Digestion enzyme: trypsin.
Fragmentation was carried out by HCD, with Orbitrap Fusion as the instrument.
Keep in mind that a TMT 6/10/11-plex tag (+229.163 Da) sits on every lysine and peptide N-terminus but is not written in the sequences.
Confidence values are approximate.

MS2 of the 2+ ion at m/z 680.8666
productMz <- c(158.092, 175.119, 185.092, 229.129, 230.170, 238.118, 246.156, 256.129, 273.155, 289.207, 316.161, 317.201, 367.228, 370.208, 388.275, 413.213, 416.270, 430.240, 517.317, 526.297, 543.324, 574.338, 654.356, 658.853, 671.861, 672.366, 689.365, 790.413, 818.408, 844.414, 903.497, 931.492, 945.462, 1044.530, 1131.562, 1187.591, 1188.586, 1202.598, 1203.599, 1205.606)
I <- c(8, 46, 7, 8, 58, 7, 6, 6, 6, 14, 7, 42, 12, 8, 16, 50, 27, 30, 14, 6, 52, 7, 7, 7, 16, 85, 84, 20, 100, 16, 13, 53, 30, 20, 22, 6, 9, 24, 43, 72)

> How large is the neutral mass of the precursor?
1359.719 Da, from (m/z − 1.00728) × 2.

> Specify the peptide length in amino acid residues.
Its length is 11 residues.

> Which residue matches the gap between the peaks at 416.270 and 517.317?
The spacing of 101.047 matches threonine (T), whose residue mass is 101.048.

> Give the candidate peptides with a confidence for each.
SVTGDELPSAR
Estimated confidence: firm
Lower-ranked matches: none in contention

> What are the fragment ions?
175.119 is y1, 246.156 is y2, 430.240 is y4, 543.324 is y5, 672.366 is y6, 844.414 is y8, 945.462 is y9, 1044.530 is y10, 317.201 is b1, 416.270 is b2, 517.317 is b3, 574.338 is b4, 689.365 is b5, 818.408 is b6, 931.492 is b7, 158.092 is y1-NH3, 229.129 is y2-NH3, 316.161 is y3-NH3, 413.213 is y4-NH3, 526.297 is y5-NH3, 654.356 is y6-H2O, 289.207 is a1, 388.275 is a2, 790.413 is a6, 903.497 is a7, 671.861 is prec-H2O(2+), 185.092 is int PS, 238.118 is int PSA-H2O, 256.129 is int PSA, 230.170 is intact tag

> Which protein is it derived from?
Peroxidase (Pxd, Q01603), residues 145 to 155 (other genes whose proteins hold it: 1).